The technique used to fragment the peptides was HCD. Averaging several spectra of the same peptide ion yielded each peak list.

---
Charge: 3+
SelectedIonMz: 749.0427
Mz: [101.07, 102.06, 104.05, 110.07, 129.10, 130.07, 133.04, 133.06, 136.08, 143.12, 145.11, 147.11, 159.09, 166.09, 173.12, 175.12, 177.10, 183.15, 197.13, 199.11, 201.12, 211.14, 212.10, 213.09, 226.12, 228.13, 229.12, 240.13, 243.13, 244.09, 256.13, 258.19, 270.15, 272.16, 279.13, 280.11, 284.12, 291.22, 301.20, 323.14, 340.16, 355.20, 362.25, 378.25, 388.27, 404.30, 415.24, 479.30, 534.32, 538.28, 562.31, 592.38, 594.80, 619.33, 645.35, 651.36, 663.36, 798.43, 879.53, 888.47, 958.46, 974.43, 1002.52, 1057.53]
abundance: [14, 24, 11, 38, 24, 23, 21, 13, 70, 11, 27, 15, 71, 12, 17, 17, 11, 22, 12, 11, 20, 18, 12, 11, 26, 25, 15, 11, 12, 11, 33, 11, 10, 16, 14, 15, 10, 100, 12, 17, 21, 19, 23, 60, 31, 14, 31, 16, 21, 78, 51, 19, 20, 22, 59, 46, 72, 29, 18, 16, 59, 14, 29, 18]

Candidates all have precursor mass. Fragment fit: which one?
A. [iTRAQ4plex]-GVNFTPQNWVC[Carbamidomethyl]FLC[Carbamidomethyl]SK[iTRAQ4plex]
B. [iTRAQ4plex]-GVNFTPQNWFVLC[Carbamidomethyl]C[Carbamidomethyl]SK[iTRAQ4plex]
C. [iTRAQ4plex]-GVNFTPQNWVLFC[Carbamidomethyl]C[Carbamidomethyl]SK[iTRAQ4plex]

The answer is A.

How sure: 99%
Annotation:
imm. Q	101.07
imm. C(cam)	133.04
whole tag	145.11
imm. W	159.09
int. TP	199.11
int. PQ	226.12
y_1	291.22
b_2	301.20
int. PQN	340.16
y_2	378.25
b_3	415.24
a_4	534.32
y_3	538.28
b_4	562.31
b_5-H2O	645.35
y_4	651.36
b_5	663.36
y_5	798.43
b_7	888.47
y_6	958.46
b_8	1002.52
y_7	1057.53